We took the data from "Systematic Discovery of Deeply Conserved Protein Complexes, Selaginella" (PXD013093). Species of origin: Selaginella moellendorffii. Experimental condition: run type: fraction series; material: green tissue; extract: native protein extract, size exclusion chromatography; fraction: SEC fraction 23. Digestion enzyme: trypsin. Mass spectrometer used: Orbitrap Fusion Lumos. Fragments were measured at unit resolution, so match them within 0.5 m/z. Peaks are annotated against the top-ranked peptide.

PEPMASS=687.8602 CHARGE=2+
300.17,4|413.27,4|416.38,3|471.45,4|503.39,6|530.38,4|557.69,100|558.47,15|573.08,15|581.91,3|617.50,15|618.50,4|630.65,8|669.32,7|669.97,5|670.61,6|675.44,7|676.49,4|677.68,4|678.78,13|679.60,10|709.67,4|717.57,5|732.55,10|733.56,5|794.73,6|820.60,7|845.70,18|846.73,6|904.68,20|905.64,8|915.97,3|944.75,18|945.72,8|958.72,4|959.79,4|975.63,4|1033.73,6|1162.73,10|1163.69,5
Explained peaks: y6 at 617.50, y7 +D at 732.55, y8 +L at 845.70, y9 +V at 944.75, y11 2+ +SI at 573.08, y12 2+ +D at 630.65, b5 at 530.38, b3-H2O at 300.17, b4-H2O at 413.27, prec-H2O 2+ at 678.78, y6 isotope at 618.50, y7 isotope at 733.56, y8 isotope at 846.73, y9 isotope at 945.72
Shortlist: {"DDSIVLDGLGDKK": "99%"}
Monoisotopic mass: 1373.7038 Da; Mass error: +1.5 ppm; Bond coverage: 6 of 12; Measured neutral mass: 1373.706 Da; Residues the ladder does not order: S3-I4, G8-K13